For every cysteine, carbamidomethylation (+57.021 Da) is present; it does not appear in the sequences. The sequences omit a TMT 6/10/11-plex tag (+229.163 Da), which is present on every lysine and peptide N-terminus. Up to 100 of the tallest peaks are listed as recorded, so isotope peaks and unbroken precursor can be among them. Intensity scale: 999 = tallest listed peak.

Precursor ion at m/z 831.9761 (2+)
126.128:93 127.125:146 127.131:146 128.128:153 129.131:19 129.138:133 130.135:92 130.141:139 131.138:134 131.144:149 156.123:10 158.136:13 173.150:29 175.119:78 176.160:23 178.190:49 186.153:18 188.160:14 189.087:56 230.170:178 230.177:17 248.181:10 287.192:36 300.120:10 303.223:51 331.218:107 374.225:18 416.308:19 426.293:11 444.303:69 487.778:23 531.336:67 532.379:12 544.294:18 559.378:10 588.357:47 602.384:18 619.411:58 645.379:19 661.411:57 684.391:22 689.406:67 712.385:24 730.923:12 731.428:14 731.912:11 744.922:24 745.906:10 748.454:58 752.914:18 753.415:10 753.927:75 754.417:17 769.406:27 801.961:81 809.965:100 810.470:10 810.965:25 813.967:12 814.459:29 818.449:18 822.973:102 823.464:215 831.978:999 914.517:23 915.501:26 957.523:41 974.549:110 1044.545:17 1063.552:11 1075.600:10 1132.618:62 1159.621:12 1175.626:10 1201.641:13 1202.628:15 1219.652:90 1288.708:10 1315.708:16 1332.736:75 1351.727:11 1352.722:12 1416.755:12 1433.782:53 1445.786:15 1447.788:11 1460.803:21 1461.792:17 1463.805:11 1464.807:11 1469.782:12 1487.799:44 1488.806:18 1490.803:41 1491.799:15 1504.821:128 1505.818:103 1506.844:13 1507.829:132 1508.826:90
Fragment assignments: 175.119 y1+; 532.379 y2+; 619.411 y3+; 748.454 y4+; 974.549 y6+; 487.778 y6++; 1075.600 y7+; 1132.618 y8+; 1219.652 y9+; 1332.736 y10+; 331.218 b1+; 444.303 b2+; 531.336 b3+; 588.357 b4+; 689.406 b5+; 915.501 b7+; 1044.545 b8+; 744.922 b10++; 602.384 y3-NH3+; 731.428 y4-NH3+; 957.523 y6-NH3+; 1201.641 y9-H2O+; 1202.628 y9-NH3+; 1315.708 y10-NH3+; 426.293 b2-H2O+; 303.223 a1+; 416.308 a2+; 661.411 a5+; 822.973 prec-H2O++; 823.464 prec-NH3++; 831.978 prec++; 230.170 intact tag; 126.128 reporter ion; 127.125 reporter ion; 127.131 reporter ion; 128.128 reporter ion; 129.131 reporter ion; 129.138 reporter ion; 130.135 reporter ion; 130.141 reporter ion; 131.138 reporter ion; 131.144 reporter ion
Call: TLSGTPEESKR (firm, 99%)
Theoretical neutral mass: 1661.9354 Da | Precursor mass error: +1.4 ppm | Matched intensity: 70% | Bonds covered: 9 of 10 | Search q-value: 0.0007 | Stretches of unproven order: P6-E7

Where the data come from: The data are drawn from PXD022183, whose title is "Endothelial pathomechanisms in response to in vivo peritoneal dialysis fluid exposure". The sample is from Homo sapiens. Proteolytic enzyme: trypsin. Instrument used: Q Exactive. Fragmentation used: HCD.